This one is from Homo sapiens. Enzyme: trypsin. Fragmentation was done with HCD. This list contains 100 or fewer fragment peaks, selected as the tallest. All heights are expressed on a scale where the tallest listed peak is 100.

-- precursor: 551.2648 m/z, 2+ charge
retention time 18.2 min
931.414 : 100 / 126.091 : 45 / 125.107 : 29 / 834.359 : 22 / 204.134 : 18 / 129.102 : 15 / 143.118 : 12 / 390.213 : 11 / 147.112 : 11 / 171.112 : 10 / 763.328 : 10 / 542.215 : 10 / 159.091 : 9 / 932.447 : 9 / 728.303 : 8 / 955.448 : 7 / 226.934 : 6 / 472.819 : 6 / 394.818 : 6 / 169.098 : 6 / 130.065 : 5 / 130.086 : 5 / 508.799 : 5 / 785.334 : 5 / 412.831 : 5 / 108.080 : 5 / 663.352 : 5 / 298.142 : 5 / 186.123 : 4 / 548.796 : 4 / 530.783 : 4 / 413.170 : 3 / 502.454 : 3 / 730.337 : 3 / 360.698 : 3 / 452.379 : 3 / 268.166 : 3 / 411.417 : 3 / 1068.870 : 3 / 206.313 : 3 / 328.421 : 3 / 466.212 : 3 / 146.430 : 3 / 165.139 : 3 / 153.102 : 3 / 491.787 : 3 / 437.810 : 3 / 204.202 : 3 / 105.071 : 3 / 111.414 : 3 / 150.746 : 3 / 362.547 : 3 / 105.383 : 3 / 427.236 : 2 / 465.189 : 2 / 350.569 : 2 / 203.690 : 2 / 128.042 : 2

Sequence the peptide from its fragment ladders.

From precursor m/z 551.2648 and charge 2+, the neutral mass comes to 1100.515 Da.

y ions, from the C-terminus, starting at water plus a proton (19.018):
y1 147.112: +128.094 = K
y2 204.134: +57.022 = G
y3 390.213: +186.079 = W
y ion 763.328: +373.115 = an unread stretch
y ion 834.359: +71.031 = A
y ion 931.414: +97.055 = P
What remains between the final y ion and the whole peptide (MH+)? 170.11 = maybe A + V, or G + L/I; order not shown

b ladder, read from the N-terminal end, beginning with a proton (1.007):
b ion 171.112: +170.105 = maybe A + V, or G + L/I; order not shown
b ion 268.166: +97.054 = P

Sequence with mass gaps: [170.105 Da]PA[373.115 Da]WGK.

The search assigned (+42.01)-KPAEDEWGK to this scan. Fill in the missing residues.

Gap 170.105 -> (+42.01)-K (170.106)
Gap 373.115 -> EDE (373.112)
The peptide's calculated mass is 1100.514 Da.

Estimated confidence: 99%
Fragment annotation: y8 at 931.414, y7 at 834.359, y2 at 204.134, y1-H2O at 129.102, a1 at 143.118, y3 at 390.213, y1 at 147.112, b1 at 171.112, y6 at 763.328, W immonium at 159.091, PA internal at 169.098, y1-NH3 at 130.086, PAE internal at 298.142, y2-H2O at 186.123, b2 at 268.166, y8(2+) at 466.212